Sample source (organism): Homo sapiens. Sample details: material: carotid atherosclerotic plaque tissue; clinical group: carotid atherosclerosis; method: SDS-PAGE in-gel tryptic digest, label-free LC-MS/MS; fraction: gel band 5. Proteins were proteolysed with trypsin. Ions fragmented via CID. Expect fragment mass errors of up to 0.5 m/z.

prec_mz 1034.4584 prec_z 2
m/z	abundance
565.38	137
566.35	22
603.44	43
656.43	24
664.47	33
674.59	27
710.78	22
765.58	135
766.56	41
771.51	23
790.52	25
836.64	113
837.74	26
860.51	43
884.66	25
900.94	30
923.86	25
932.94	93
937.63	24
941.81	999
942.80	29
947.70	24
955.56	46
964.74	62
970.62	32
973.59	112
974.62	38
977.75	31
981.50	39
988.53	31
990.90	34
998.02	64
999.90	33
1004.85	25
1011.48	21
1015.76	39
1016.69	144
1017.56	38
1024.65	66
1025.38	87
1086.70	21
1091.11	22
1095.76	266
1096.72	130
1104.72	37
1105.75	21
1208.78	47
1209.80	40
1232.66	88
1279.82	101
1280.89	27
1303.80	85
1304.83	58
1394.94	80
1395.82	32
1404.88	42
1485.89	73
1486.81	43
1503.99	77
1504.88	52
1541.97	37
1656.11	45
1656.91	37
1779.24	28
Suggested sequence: DAPEGGFDAIMQATVC[Propionamide]DEK
Match confidence: favoured, 70%
Neutral mass: 2066.902 Da
Assigned peaks: y17++ at 941.81, y9 at 1095.76, y4 at 565.38, y6 at 765.58, y9 isotope at 1096.72, y7 at 836.64, b10 at 973.59, y11 at 1279.82, b12 at 1232.66, parent-H2O++ at 1025.38, b13 at 1303.80, y12 at 1394.94, b15 at 1503.99, b15-H2O at 1485.89, y8 at 964.74, b13 isotope at 1304.83, b15 isotope at 1504.88, y10 at 1208.78, b10-H2O at 955.56, y15 at 1656.11, b9 at 860.51, b14 at 1404.88, y6 isotope at 766.56, y10 isotope at 1209.80, b10 isotope at 974.62, b11 at 1104.72, y13 at 1541.97, y5 at 664.47, y12 isotope at 1395.82, b7 at 674.59, y11 isotope at 1280.89, y7 isotope at 837.74, b7-H2O at 656.43, y8-NH3 at 947.70, y4 isotope at 566.35, b11-H2O at 1086.70, b11 isotope at 1105.75